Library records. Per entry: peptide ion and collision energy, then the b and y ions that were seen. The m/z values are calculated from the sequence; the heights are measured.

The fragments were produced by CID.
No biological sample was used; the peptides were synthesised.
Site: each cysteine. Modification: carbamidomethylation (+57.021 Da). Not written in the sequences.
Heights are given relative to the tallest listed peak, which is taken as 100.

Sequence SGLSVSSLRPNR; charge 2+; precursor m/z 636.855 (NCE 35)
258.145[17](b3) 289.162[2](y2) 345.177[19](b4) 371.720[9](y6++)
386.215[99](y3) 415.236[12](y7++) 444.245[8](b5) 444.251[8](b9++)
464.770[21](y8++) 508.286[34](y9++) 531.277[11](b6) 542.316[13](y4)
564.828[17](y10++) 593.339[35](y11++) 618.309[80](b7) 655.400[7](y5)
731.393[3](b8) 742.432[9](y6) 829.464[38](y7) 887.495[100](b9)
928.532[7](y8) 984.547[2](b10) 1015.564[4](y9) 1098.590[68](b11)
1128.648[1](y10)

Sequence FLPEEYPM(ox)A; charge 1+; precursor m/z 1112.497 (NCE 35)
334.143[22](y3) 487.255[1](b4) 497.206[14](y4) 616.298[2](b5)
626.249[3](y5) 779.361[73](b6) 852.344[100](y7) 876.414[3](b7)
965.428[1](y8) 1023.449[9](b8)

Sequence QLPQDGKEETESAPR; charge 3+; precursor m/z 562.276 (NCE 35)
175.119[1](y1) 242.150[5](b2) 272.172[3](y2) 280.145[1](y5++)
330.669[2](y6++) 339.203[1](b3) 343.209[4](y3) 384.206[1](b7++)
395.190[1](y7++) 430.241[13](y4) 459.712[1](y8++) 467.261[1](b4)
513.249[1](b9++) 552.270[36](y10++) 559.283[1](y5) 582.288[1](b5)
609.784[9](y11++) 628.294[2](b11++) 639.310[1](b6) 660.331[4](y6)
671.810[1](b12++) 673.813[1](y12++) 707.328[1](b13++) 722.339[100](y13++)
778.881[1](y14++) 789.374[1](y7) 918.416[1](y8) 1025.490[1](b9)
1103.533[1](y10) 1126.537[1](b10) 1218.560[1](y11)

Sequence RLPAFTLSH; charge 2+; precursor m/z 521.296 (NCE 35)
156.077[30](y1) 229.124[1](y4++) 243.109[34](y2) 270.192[6](b2)
293.179[1](b5++) 338.177[2](y6++) 343.703[4](b6++) 356.193[7](y3)
367.245[1](b3) 386.703[1](y7++) 400.245[2](b7++) 438.282[6](b4)
443.245[1](y8++) 443.761[6](b8++) 457.241[10](y4) 585.351[16](b5)
604.309[4](y5) 675.346[1](y6) 686.398[20](b6) 772.399[14](y7)
799.482[68](b7) 885.483[8](y8) 886.515[100](b8)

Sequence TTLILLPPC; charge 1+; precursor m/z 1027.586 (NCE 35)
373.154[100](y3) 429.271[2](b4) 486.238[5](y4) 542.355[3](b5)
599.322[3](y5) 655.439[17](b6) 712.406[1](y6) 752.492[6](b7)
849.544[2](b8)

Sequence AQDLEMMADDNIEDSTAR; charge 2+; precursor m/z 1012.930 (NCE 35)
315.130[3](b3) 347.204[3](y3) 428.214[4](b4) 434.236[20](y4)
549.263[18](y5) 557.257[9](b5) 603.765[1](y11++) 678.305[50](y6)
688.297[20](b6) 734.806[1](y13++) 791.389[14](y7) 799.327[2](y14++)
819.338[26](b7) 855.869[4](y15++) 890.375[28](b8) 905.432[25](y8)
913.383[4](y16++) 977.412[2](y17++) 1005.402[3](b9) 1020.459[19](y9)
1120.429[13](b10) 1135.486[83](y10) 1206.523[100](y11) 1234.471[6](b11)
1337.564[61](y12) 1347.556[30](b12) 1468.604[50](y13) 1476.598[11](b13)
1591.625[11](b14) 1597.647[17](y14) 1678.657[3](b15) 1710.731[3](y15)
1779.705[3](b16) 1825.758[3](y16) 1850.742[4](b17)

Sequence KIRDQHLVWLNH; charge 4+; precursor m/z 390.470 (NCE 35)
133.434[1](b3+++) 156.077[13](y1) 192.106[1](y3++) 199.647[1](b3++)
214.462[1](b5+++) 242.186[1](b2) 257.161[4](b4++) 260.149[1](b6+++)
270.120[7](y2) 297.843[12](b7+++) 306.836[1](y7+++) 321.190[1](b5++)
330.866[45](b8+++) 334.679[6](y5++) 349.523[1](y8+++) 383.204[5](y3)
387.865[1](y9+++) 389.720[1](b6++) 391.221[1](y6++) 398.287[1](b3)
430.587[2](b10+++) 439.899[2](y10+++) 446.262[100](b7++) 459.751[1](y7++)
468.602[2](b11+++) 477.593[7](y11+++) 495.796[24](b8++) 513.314[2](b4)
523.780[4](y8++) 569.283[96](y4) 581.294[2](y9++) 588.835[4](b9++)
641.373[1](b5) 645.378[5](b10++) 659.344[1](y10++) 668.352[4](y5)
702.399[1](b11++) 778.432[1](b6) 781.436[1](y6) 891.516[1](b7)
1161.580[1](y9)

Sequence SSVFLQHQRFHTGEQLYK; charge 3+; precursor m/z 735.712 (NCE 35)
212.134[1](y3++) 274.140[4](b3) 276.163[1](y4++) 310.176[14](y2)
369.195[3](y6++) 400.208[5](b7++) 421.208[5](b4) 423.260[6](y3)
464.238[4](b8++) 488.248[9](y8++) 534.292[12](b5) 542.288[14](b9++)
551.319[9](y4) 615.823[15](b10++) 639.833[24](y10++) 662.351[26](b6)
680.361[10](y5) 684.352[26](b11++) 703.862[100](y11++) 763.387[21](b13++)
772.392[46](y12++) 799.410[17](b7) 827.908[41](b14++) 836.421[46](y13++)
838.430[26](y7) 891.937[41](b15++) 892.963[71](y14++) 927.468[10](b8)
948.479[76](b16++) 975.489[18](y8) 1030.011[62](b17++) 1059.548[7](y17++)
1083.569[5](b9) 1122.558[7](y9) 1230.638[3](b10) 1278.659[2](y10)
1367.697[1](b11) 1468.744[1](b12) 1784.919[1](y14)

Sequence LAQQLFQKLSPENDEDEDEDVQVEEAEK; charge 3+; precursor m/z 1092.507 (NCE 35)
313.187[1](b3) 347.193[2](y3) 352.677[1](y6++) 441.246[1](b4)
466.240[1](y8++) 476.235[6](y4) 479.279[1](b8++) 535.821[1](b9++)
554.330[4](b5) 579.338[3](b10++) 588.275[1](y10++) 605.278[16](y5)
627.864[1](b11++) 645.788[1](y11++) 692.385[1](b12++) 701.398[6](b6)
704.346[14](y6) 710.310[1](y12++) 749.407[1](b13++) 767.823[1](y13++)
806.920[2](b14++) 829.457[9](b7) 832.344[30](y14++) 832.405[30](y7)
871.441[6](b15++) 889.858[1](y15++) 931.473[13](y8) 957.552[7](b8)
993.476[4](b17++) 1011.401[1](y17++) 1046.500[19](y9) 1050.990[9](b18++)
1059.927[100](y18++) 1070.636[31](b9) 1103.443[15](y19++) 1157.668[99](b10)
1159.985[14](y20++) 1173.024[12](b20++) 1175.543[14](y10) 1224.033[14](y21++)
1254.720[1](b11) 1288.062[10](y22++) 1290.570[18](y11) 1361.596[27](y23++)
1383.763[7](b12) 1419.612[12](y12) 1482.167[4](y25++) 1497.806[2](b13)
1534.639[11](y13) 1546.197[1](y26++) 1581.715[1](y27++) 1612.833[1](b14)
1663.682[4](y14) 1741.875[1](b15) 1778.709[4](y15) 1856.902[1](b16)
1892.752[2](y16) 1985.945[1](b17)

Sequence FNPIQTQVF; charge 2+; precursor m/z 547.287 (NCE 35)
166.086[17](y1) 262.119[3](b2) 265.155[10](y2) 359.171[1](b3)
393.213[10](y3) 472.255[13](b4) 494.261[94](y4) 600.314[100](b5)
622.320[12](y5) 701.362[14](b6) 735.404[2](y6) 829.420[20](b7)
928.489[56](b8) 946.499[2](y8)

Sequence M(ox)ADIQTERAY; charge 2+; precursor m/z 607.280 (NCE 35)
182.081[3](y1) 219.080[24](b2) 253.118[9](y2) 334.107[31](b3)
384.188[1](y6++) 409.219[30](y3) 447.191[33](b4) 481.224[31](b8++)
498.243[1](y8++) 516.743[100](b9++) 538.262[21](y4) 575.249[74](b5)
639.310[61](y5) 676.297[8](b6) 767.368[69](y6) 805.340[10](b7)
880.452[27](y7) 961.441[17](b8) 995.479[26](y8) 1032.478[7](b9)
1066.516[2](y9)

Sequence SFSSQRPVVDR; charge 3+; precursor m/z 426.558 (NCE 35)
175.119[1](y1) 195.111[1](y3++) 235.108[15](b2) 244.645[1](y4++)
290.146[1](y2) 293.171[1](y5++) 322.140[1](b3) 347.169[1](b6++)
371.222[1](y6++) 389.214[1](y3) 395.696[1](b7++) 409.172[1](b4)
435.251[3](y7++) 445.230[1](b8++) 478.767[8](y8++) 488.283[1](y4)
494.764[1](b9++) 522.283[100](y9++) 537.230[1](b5) 552.278[1](b10++)
585.336[2](y5) 595.817[1](y10++) 693.331[1](b6) 741.437[1](y6)
869.495[1](y7) 889.453[1](b8) 956.527[1](y8)

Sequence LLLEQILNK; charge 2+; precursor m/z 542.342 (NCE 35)
227.175[29](b2) 244.166[3](y4++) 261.156[18](y2) 308.195[1](y5++)
340.259[7](b3) 372.716[1](y6++) 374.240[12](y3) 429.258[19](y7++)
469.302[7](b4) 485.800[4](y8++) 487.324[8](y4) 597.361[7](b5)
615.382[15](y5) 710.445[15](b6) 744.425[32](y6) 823.529[22](b7)
857.509[100](y7) 937.572[6](b8) 970.593[4](y8)

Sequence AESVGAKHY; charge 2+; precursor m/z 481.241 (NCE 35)
182.081[9](y1) 201.087[22](b2) 288.119[15](b3) 288.150[15](y5++)
319.140[17](y2) 337.685[5](y6++) 381.201[100](y7++) 387.187[2](b4)
390.704[27](b8++) 445.722[12](y8++) 447.235[8](y3) 515.246[6](b6)
518.272[4](y4) 575.294[51](y5) 643.341[4](b7) 674.362[13](y6)
761.394[35](y7) 780.400[5](b8)